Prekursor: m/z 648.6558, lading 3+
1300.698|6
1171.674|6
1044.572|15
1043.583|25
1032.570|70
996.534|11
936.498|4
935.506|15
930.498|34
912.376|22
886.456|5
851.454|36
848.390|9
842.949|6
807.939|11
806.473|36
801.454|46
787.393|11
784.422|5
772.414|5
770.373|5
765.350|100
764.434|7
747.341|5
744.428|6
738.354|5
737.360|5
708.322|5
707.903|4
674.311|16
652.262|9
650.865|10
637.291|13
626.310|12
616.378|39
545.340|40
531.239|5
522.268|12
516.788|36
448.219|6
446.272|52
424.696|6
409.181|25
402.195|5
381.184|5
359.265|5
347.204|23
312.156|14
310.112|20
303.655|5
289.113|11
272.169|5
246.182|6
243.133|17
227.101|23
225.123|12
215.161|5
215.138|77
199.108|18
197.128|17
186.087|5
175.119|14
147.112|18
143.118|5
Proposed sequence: GDHVIDAGM[+15.9949]PESFNVLVK
Est. probability: 99%
Chemical formula: C85H134N22O28S
Precursor mass error: -0.2 ppm
Intensity explained: 39%
Cleavages seen: 13 of 17
Fragment ions:
* 147.112 = y1 +K
* 246.182 = y2 +V
* 359.265 = y3 +L
* 806.473 = y7
* 935.506 = y8 +E
* 1032.570 = y9 +P
* 516.788 = y9(2+)
* 886.456 = y16(2+)
* 310.112 = b3 +GDH
* 409.181 = b4 +V
* 522.268 = b5 +I
* 637.291 = b6 +D
* 708.322 = b7 +A
* 765.350 = b8 +G
* 912.376 = b9 +M[+15.9949]
* 747.341 = b8-H2O
* 848.390 = b9-CH4SO
* 381.184 = a4
* 448.219 = internal-SFNV
* 674.311 = internal-PESFNV

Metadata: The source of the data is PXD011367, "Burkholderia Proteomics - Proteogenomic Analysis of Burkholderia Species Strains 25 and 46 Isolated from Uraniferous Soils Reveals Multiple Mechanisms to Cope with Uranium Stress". The sample was prepared from Burkholderia sp. H5.7(2011). The sample: strain: SRS-46; genome: SAMN08567954; material: cells; treatment: untreated (no uranium); dose: 0 µM uranium; time: 1 day; medium: 4 M medium with 0.04% yeast extract. Proteolysis was carried out with trypsin. These spectra were measured on Q Exactive.